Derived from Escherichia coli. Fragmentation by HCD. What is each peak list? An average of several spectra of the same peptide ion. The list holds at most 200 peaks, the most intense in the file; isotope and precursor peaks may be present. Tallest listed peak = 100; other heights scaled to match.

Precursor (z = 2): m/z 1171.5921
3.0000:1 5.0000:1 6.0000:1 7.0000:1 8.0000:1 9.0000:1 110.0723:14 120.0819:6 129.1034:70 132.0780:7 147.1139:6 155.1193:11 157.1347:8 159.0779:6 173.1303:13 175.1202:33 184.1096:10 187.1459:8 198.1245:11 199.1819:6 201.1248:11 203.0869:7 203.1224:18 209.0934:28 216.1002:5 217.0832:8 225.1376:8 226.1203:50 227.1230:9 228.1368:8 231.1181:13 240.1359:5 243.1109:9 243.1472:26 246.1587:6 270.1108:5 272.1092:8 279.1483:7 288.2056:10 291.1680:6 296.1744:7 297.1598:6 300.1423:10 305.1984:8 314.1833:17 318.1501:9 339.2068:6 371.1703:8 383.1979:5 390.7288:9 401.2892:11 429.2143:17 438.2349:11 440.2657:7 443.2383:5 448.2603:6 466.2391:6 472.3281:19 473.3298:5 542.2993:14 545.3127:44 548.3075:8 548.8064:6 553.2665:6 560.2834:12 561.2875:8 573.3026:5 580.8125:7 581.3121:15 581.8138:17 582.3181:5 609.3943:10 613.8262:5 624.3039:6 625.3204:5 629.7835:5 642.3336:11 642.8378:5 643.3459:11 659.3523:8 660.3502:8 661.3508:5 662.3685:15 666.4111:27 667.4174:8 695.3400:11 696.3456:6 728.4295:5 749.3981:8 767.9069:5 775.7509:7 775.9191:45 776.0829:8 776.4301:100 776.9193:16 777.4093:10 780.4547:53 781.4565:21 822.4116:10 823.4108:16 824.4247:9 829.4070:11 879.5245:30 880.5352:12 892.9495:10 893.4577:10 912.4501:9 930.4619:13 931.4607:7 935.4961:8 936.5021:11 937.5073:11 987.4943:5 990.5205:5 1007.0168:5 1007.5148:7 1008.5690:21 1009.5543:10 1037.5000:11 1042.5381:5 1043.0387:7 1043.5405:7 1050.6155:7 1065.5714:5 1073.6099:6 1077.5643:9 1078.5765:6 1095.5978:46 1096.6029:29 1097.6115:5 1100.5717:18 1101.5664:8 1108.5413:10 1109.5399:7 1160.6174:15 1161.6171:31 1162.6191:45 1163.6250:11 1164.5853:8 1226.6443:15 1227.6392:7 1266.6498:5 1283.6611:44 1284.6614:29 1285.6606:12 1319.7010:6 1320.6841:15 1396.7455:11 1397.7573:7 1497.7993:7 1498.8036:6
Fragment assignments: imm H 110.0723; y1 175.1202; b2-18 225.1376; b2-17 226.1203; b2-17 iso1 227.1230; b2 243.1472; y2 288.2056; b3-18 296.1744; b3-17 297.1598; b3 314.1833; internal-LGM(+15.99) 318.1501; y3 401.2892; b4 429.2143; y4 472.3281; y4 iso1 473.3298; b5 542.2993; y5 609.3943; b12^2+ 624.3039; b6 643.3459; y6 666.4111; y6 iso1 667.4174; y7 780.4547; y7 iso1 781.4565; b8 829.4070; y8 879.5245; y8 iso1 880.5352; b9-18 912.4501; b9 930.4619; b9 iso1 931.4607; y9 1008.5690; y10 1095.5978; y10 iso1 1096.6029; y10 iso2 1097.6115; b11 1100.5717; b11 iso1 1101.5664
Suggested sequence: NKADITGETLGM(+15.99)SEVNGHALIR (99%)
Chemical formula: C97H164N30O35S
Share of listed intensity explained: 32%
Bonds covered: 18 of 21
Protein match: tRNA modification GTPase MnmE (mnmE, P25522)
Protein positions: 335-356
Residues whose order the peaks leave open: N1-K2, G7-E8, L10-G11